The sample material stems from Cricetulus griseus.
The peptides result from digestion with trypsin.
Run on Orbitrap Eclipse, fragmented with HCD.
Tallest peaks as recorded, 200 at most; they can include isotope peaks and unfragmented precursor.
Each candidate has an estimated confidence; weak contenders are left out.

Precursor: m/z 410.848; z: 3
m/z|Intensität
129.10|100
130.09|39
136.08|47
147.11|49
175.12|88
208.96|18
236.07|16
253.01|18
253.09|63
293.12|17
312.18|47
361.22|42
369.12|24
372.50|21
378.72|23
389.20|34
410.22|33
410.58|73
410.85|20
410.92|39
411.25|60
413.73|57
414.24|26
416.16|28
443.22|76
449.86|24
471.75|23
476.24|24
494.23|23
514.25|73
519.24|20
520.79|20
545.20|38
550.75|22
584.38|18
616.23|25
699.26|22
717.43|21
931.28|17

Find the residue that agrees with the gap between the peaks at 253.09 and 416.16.
gap=163.07; residue=tyrosine (Y); residue mass=163.06

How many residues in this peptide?
The peptide is 10 residues long.

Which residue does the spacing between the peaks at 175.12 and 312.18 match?
A residue mass of 137.06, that of histidine (H), matches the observed gap of 137.06.

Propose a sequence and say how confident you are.
DHYEATAMHR - almost certain, 99%

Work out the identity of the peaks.
136.08 → immonium Y
175.12 → y1
253.09 → b2
312.18 → y2
372.50 → y9+++
410.85 → precursor+++
416.16 → b3
443.22 → y3
514.25 → y4
545.20 → b4
616.23 → b5
699.26 → b6-H2O